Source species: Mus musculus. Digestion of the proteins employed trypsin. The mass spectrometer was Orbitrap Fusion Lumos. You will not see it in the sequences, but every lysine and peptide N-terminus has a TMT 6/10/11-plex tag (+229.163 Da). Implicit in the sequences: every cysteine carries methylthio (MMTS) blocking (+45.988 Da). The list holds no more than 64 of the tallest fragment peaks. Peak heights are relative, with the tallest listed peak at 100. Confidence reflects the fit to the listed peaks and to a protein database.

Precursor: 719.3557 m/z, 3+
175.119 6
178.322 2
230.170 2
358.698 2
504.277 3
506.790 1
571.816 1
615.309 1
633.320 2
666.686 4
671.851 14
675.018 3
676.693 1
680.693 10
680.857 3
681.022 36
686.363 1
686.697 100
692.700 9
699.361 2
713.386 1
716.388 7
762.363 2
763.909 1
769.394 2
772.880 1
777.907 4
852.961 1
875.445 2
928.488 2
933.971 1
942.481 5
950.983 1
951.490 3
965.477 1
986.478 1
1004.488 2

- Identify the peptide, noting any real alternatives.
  {"QRSDLS(+79.97)RELEEISER": "99%"}

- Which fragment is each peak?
  175.12 is y1, 504.28 is y4, 633.32 is y5, 762.36 is y6, 875.45 is y7, 1004.49 is y8, 716.39 is b4, 358.70 is b4^2, 615.31 is y5-18, 986.48 is y8-18, 671.85 is y11-98^2, 772.88 is y13-98^2, 699.36 is b4-17, 713.39 is b10-98^2, 777.91 is b11-98^2, 942.48 is b14-98^2, 686.70 is p-98^3, 230.17 is intact tag

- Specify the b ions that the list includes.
  b4.

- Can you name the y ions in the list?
  y1, y4, y5, y6, y7 and y8.

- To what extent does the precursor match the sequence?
  With a calculated m/z of 719.3564, the error comes to -1.0 ppm.

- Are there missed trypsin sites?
  missed=2; after R2 and R7.